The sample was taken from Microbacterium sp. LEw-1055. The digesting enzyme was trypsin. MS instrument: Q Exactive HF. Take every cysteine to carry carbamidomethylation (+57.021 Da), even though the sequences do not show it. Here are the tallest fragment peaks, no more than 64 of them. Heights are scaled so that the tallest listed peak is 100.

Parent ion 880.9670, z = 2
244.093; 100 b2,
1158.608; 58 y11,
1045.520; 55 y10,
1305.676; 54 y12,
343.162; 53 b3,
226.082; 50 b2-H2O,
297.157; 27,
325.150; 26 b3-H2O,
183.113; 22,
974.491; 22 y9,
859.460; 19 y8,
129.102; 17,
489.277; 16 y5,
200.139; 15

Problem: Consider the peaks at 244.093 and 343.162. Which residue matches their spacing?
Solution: gap=99.069; residue=valine (V); residue mass=99.068

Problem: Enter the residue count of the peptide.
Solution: Residues: 16.

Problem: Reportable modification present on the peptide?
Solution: None to report.

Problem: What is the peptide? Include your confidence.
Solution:
* ENVLFIADEIQSGLGR [99%]

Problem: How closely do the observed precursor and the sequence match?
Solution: Compared with the calculated m/z (880.9625), the error amounts to +5.1 ppm.

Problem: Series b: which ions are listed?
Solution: b2 and b3.

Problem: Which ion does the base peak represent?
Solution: Assignment for m/z 244.093: b2, i.e. the first 2 residues (EN), charge 1+.